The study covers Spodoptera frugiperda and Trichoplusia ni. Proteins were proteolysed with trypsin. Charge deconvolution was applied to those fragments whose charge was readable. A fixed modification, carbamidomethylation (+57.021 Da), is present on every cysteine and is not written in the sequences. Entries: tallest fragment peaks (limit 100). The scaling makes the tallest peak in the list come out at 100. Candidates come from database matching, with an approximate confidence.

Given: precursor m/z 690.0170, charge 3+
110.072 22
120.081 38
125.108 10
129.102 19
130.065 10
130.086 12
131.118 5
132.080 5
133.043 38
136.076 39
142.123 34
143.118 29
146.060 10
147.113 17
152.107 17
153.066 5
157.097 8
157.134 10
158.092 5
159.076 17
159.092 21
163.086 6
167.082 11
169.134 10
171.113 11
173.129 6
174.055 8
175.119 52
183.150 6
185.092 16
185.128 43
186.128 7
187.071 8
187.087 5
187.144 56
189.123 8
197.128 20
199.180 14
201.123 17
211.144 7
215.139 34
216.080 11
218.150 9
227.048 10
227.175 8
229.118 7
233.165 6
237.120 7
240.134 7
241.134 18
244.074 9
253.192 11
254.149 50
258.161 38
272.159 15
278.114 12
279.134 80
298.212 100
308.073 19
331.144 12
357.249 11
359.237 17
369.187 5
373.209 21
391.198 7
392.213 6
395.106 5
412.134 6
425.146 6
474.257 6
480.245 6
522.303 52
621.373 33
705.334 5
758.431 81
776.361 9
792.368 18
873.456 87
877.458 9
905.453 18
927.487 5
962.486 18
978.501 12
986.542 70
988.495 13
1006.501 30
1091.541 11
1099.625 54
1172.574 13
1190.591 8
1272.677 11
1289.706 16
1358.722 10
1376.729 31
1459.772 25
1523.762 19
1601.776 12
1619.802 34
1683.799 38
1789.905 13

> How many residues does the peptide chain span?
Number of residues: 17.

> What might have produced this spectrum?
LTGLCM(+15.99)SW(+3.99)LIDHVYAIR
Chance of being right: 0.90

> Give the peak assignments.
m/z 175.119: y1
m/z 359.237: y3
m/z 522.303: y4
m/z 621.373: y5
m/z 758.431: y6
m/z 873.456: y7
m/z 986.542: y8
m/z 1099.625: y9
m/z 1289.706: y10
m/z 1376.729: y11
m/z 1523.762: y12
m/z 1683.799: y13
m/z 215.139: b2
m/z 272.159: b3
m/z 158.092: y1-NH3
m/z 1272.677: y10-NH3
m/z 1358.722: y11-H2O
m/z 1459.772: y12-CH4SO
m/z 1619.802: y13-CH4SO
m/z 1789.905: y15-CH4SO
m/z 197.128: b2-H2O
m/z 254.149: b3-H2O
m/z 187.144: a2
m/z 143.118: int. GL-CO
m/z 157.134: int. AI-CO
m/z 159.076: int. TG
m/z 171.113: int. GL
m/z 185.128: int. AI
m/z 199.180: int. LI-CO
m/z 201.123: int. ID-CO
m/z 227.175: int. LI
m/z 229.118: int. ID
m/z 278.114: int. SW(+3.99)
m/z 308.073: int. CM(+15.99)
m/z 331.144: int. GLC
m/z 391.198: int. SW(+3.99)L
m/z 395.106: int. CM(+15.99)S
m/z 425.146: int. M(+15.99)SW(+3.99)
m/z 110.072: immonium H
m/z 133.043: immonium C(cam)
m/z 136.076: immonium Y
m/z 159.092: immonium W

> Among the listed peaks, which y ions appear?
y1, y3, y4, y5, y6, y7, y8, y9, y10, y11, y12 and y13.

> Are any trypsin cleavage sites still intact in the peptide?
No missed sites.